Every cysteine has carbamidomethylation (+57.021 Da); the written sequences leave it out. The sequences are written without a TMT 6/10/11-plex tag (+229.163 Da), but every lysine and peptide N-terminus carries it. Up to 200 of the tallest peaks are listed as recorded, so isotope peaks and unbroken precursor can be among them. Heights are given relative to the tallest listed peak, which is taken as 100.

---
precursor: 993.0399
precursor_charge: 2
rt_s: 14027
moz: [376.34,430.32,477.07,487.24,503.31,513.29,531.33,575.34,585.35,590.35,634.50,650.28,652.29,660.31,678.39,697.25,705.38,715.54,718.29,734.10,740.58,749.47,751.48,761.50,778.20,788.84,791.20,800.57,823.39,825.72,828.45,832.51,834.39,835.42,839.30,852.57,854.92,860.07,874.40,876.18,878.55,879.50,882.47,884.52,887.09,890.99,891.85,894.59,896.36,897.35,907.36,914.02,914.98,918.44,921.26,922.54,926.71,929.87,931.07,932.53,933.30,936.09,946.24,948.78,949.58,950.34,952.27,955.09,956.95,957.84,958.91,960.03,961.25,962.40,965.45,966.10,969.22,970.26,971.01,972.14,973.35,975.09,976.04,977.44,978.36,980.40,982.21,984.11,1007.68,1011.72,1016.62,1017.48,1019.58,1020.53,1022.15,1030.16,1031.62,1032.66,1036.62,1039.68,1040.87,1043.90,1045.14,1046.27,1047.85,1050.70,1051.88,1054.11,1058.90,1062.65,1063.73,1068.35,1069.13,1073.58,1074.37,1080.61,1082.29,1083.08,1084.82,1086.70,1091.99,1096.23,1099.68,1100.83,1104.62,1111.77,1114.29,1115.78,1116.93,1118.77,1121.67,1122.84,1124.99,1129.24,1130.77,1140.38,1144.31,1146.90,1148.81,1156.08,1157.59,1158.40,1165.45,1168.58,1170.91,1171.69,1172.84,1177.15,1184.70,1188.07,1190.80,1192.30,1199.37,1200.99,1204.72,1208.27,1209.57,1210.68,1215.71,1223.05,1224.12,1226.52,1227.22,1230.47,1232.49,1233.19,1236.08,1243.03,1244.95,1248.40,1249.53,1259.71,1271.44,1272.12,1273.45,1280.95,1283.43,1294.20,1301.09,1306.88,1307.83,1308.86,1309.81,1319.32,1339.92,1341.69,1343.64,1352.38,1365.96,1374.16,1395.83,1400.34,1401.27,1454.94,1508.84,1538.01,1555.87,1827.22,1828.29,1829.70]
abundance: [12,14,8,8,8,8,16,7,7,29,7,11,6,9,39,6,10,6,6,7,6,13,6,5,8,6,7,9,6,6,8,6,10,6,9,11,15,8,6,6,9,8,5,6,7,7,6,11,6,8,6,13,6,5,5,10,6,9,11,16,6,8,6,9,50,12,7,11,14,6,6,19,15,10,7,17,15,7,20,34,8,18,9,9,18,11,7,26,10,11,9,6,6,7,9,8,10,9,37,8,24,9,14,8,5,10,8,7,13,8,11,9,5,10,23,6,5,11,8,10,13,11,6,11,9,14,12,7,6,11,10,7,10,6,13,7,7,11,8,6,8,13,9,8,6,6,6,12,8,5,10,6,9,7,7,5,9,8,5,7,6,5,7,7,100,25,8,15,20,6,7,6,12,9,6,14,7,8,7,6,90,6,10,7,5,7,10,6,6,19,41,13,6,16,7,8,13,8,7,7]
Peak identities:
376.34 y1 +K
590.35 y3 +LT
705.38 y4 +D
852.57 y5 +F
949.58 y6 +P
1063.73 y7 +N
1307.83 y9 +PF
1454.94 y10 +F
1555.87 y11 +T
430.32 b2 +AE
531.33 b3 +T
678.39 b4 +F
922.54 b6 +PF
1036.62 b7 +N
1395.83 b10 +PFD
1508.84 b11 +L
513.29 b3-H2O
660.31 b4-H2O
1019.58 b7-NH3
503.31 a3
894.59 a6
984.11 precursor-H2O++
1308.86 y9 isotope
Sequences that fit:
#1 AETFPFNPFDLTK (high, 99%)
Calculated monoisotopic mass: 1984.0712 Da
Precursor error: -3.0 ppm
Intensity explained: 22%
Species: Rattus norvegicus
Peptide ends: one end was not made by the enzyme
Residues the ladder does not order: A1-E2, P5-F6

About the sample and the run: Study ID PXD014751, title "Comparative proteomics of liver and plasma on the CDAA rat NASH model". The sample comes from Rattus norvegicus. Recorded for this sample: strain: Han Wistar (RjHan:WI); time: 12 weeks on diet; diet: CDAA and CSAA animals mixed in one TMT plex. The digest was prepared with trypsin. The peptide ions were fragmented by CID; the mass spectrometer was Orbitrap Fusion Lumos. Fragment m/z values are accurate only to about 0.5.